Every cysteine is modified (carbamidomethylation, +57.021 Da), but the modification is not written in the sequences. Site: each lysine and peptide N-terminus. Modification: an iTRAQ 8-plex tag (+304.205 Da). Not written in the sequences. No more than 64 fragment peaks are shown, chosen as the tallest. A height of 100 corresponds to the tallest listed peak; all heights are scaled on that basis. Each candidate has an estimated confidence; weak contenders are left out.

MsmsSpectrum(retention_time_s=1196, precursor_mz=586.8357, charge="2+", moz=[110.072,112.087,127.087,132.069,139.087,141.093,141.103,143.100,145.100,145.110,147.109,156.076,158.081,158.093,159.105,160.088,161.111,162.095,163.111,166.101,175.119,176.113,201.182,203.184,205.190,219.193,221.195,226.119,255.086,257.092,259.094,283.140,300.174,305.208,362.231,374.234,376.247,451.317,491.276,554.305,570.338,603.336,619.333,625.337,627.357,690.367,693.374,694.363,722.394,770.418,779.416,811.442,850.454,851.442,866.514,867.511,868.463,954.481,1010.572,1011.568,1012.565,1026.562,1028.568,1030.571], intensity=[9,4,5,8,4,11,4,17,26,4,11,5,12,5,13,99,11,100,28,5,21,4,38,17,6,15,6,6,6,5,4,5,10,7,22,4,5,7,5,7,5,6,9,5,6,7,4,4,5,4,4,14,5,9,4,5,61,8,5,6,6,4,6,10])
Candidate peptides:
1. GPSGPQGIR (99%)
Mods: only the fixed ones; Precursor error: -4.1 ppm; Share of listed intensity explained: 11%; Organism: Homo sapiens; Measured neutral mass: 1171.657 Da
Ions assigned: b1 (362.23); y1 (175.12); y8 (811.44); y6 (627.36); b4 (603.34); y5 (570.34); y1-NH3 (158.09); imm(R-NH3) (112.09)

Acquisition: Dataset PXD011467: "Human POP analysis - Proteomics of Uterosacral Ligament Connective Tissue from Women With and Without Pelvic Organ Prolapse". The sample comes from Homo sapiens. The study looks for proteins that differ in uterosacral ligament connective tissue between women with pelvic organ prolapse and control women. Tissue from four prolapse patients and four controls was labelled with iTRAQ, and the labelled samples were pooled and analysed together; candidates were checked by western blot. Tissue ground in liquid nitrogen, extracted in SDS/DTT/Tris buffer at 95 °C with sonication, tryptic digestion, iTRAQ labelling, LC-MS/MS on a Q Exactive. The sample: material: uterosacral ligament connective tissue. Proteins were digested with trypsin. MS used: Q Exactive.